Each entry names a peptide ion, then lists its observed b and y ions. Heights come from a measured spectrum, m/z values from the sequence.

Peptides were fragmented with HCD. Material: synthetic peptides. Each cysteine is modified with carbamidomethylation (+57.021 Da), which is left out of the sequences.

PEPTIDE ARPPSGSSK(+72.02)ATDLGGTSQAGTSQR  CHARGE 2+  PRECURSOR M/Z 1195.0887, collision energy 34
<pre>
- 175.119 | 231 "y1"
- 228.146 | 162 "b2"
- 303.178 | 43 "y2"
- 390.210 | 40 "y3"
- 509.283 | 24 "b5"
- 548.279 | 60 "y5"
- 619.316 | 66 "y6"
- 740.369 | 28 "b8"
- 747.374 | 36 "y7"
- 834.406 | 69 "y8"
- 940.485 | 51 "b9"
- 992.476 | 73 "y10"
- 1011.522 | 37 "b10"
- 1032.993 | 46 "y21^2"
- 1049.497 | 139 "y11"
- 1081.520 | 549 "y22^2"
- 1112.569 | 40 "b11"
- 1159.570 | 31 "y23^2"
- 1162.581 | 970 "y12"
- 1227.596 | 999 "b12"
- 1277.608 | 87 "y13"
- 1340.680 | 79 "b13"
- 1378.656 | 72 "y14"
- 1397.702 | 54 "b14"
- 1449.693 | 71 "y15"
- 1454.723 | 33 "b15"
- 1555.771 | 40 "b16"
- 1649.809 | 32 "y16"
- 1736.841 | 34 "y17"
- 1770.862 | 41 "b18"
- 1841.899 | 44 "b19"
- 1880.894 | 37 "y19"
</pre>

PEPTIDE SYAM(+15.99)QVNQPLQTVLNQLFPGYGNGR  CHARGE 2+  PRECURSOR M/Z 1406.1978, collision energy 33
<pre>
- 175.119 | 33 "y1"
- 232.140 | 34 "y2"
- 251.103 | 32 "b2"
- 322.140 | 80 "b3"
- 403.205 | 129 "y4"
- 469.175 | 62 "b4"
- 597.234 | 54 "b5"
- 623.290 | 47 "y6"
- 696.302 | 43 "b6"
- 720.342 | 999 "y7"
- 810.345 | 32 "b7"
- 867.411 | 232 "y8"
- 938.404 | 50 "b8"
- 980.495 | 97 "y9"
- 1108.553 | 55 "y10"
- 1222.596 | 88 "y11"
- 1335.680 | 95 "y12"
- 1434.749 | 31 "y13"
- 1535.797 | 31 "y14"
- 1873.992 | 82 "y17"
</pre>

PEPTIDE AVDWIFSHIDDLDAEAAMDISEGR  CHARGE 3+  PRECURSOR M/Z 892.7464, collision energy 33
<pre>
- 171.113 | 551 "b2"
- 175.119 | 649 "y1"
- 181.095 | 162 "y3^2"
- 232.140 | 500 "y2"
- 286.140 | 524 "b3"
- 361.183 | 208 "y3"
- 448.215 | 557 "y4"
- 561.299 | 908 "y5"
- 585.303 | 232 "b5"
- 676.326 | 900 "y6"
- 807.367 | 795 "y7"
- 878.404 | 999 "y8"
- 949.441 | 859 "y9"
- 1078.483 | 255 "y10"
- 1299.600 | 392 "b11"
</pre>

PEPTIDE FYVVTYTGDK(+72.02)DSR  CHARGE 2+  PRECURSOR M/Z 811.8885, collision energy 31
<pre>
- 175.119 | 175 "y1"
- 262.151 | 329 "y2"
- 311.139 | 999 "b2"
- 375.175 | 7 "y6^2"
- 377.178 | 38 "y3"
- 410.207 | 378 "b3"
- 425.699 | 11 "y7^2"
- 509.276 | 51 "b4"
- 577.294 | 156 "y4"
- 610.324 | 53 "b5"
- 692.321 | 66 "y5"
- 749.342 | 245 "y6"
- 773.387 | 3 "b6"
- 850.390 | 337 "y7"
- 931.456 | 13 "b8"
- 1013.453 | 412 "y8"
- 1114.501 | 633 "y9"
- 1213.570 | 280 "y10"
- 1312.638 | 158 "y11"
- 1475.701 | 24 "y12"
</pre>